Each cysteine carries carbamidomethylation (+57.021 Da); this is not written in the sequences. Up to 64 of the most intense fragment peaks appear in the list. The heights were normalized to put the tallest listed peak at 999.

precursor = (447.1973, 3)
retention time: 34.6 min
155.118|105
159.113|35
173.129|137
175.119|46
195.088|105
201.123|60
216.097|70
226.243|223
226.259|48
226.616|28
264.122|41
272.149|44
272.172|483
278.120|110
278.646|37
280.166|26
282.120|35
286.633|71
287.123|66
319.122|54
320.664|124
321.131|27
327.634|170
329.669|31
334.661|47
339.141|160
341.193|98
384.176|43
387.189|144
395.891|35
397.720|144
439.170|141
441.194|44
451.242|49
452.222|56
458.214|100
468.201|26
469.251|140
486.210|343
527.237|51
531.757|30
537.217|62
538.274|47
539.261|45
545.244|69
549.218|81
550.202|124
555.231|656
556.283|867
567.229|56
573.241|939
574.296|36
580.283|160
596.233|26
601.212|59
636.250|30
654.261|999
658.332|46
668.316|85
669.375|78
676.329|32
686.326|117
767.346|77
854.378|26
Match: HGSGFSISQS[+79.9663]PR (prob. 99%)
Chemical formula: C53H83N18O21P; Observed mass: 1338.570 Da
Ions assigned:
* 175.119 = y1 +R
* 272.172 = y2 +P
* 439.170 = y3 +S[+79.9663]
* 567.229 = y4 +Q
* 654.261 = y5 +S
* 327.634 = y5(2+)
* 767.346 = y6 +I
* 384.176 = y6(2+)
* 854.378 = y7 +S
* 195.088 = b2 +HG
* 282.120 = b3 +S
* 339.141 = b4 +G
* 486.210 = b5 +F
* 573.241 = b6 +S
* 287.123 = b6(2+)
* 686.326 = b7 +I
* 341.193 = y3-98
* 469.251 = y4-98
* 549.218 = y4-18
* 550.202 = y4-17
* 556.283 = y5-98
* 636.250 = y5-18
* 278.646 = y5-98(2+)
* 319.122 = y5-17(2+)
* 321.131 = b4-18
* 468.201 = b5-18
* 555.231 = b6-18
* 278.120 = b6-18(2+)
* 668.316 = b7-18
* 334.661 = b7-18(2+)
* 458.214 = a5
* 545.244 = a6
* 658.332 = a7
* 441.194 = p-18(3+)
* 173.129 = int. SI-28
* 201.123 = int. SI
* 216.097 = int. SQ

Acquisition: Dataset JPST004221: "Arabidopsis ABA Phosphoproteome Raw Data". The specimen is from Arabidopsis thaliana. Recorded for this sample: strain: Col-0; genotype: wild type; material: shoot; treatment: abscisic acid (ABA); dose: 50 µM; time: 90 min; extract: phosphopeptide enrichment (HAMMOC). The proteins had been digested by trypsin. The instrument was Q Exactive, and the fragmentation method was HCD.